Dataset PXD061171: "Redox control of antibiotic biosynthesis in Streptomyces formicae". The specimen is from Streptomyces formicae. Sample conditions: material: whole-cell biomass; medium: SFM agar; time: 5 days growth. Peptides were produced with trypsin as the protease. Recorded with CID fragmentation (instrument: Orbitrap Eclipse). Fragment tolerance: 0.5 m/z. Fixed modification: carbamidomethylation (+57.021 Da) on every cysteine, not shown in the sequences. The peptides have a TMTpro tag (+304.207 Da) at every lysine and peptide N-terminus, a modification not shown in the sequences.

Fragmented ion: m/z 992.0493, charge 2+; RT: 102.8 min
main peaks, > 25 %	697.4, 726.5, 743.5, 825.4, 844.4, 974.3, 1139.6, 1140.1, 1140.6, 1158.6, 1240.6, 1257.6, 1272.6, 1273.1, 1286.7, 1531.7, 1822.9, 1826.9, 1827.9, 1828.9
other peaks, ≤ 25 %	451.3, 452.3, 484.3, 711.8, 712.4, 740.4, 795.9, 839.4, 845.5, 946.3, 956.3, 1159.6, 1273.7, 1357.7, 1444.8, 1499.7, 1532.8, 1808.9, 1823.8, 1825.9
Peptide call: FSSAFPALDIVAVADR
Certainty: 0.90
PTMs: only the fixed ones | Elemental formula: C85[13C]7H144N20[15N]2O26 | Source protein: NAD-specific glutamate dehydrogenase, large form (KY5_3163c, A0A291Q8Z4) | Residues: 1511-1526 | Organism: Streptomyces formicae | Precursor neutral mass: 1982.084 Da | Cleavage: one end was not made by the enzyme | Order taken from the database: P6-D9, I10-D15
Explained peaks: 743.5 -> y7, 1139.6 -> y11, 1286.7 -> y12, 1357.7 -> y13, 1444.8 -> y14, 1531.7 -> y15, 452.3 -> b1, 697.4 -> b4, 844.4 -> b5, 1240.6 -> b9, 1808.9 -> b15, 845.5 -> b5 iso1, 1532.8 -> y15 iso1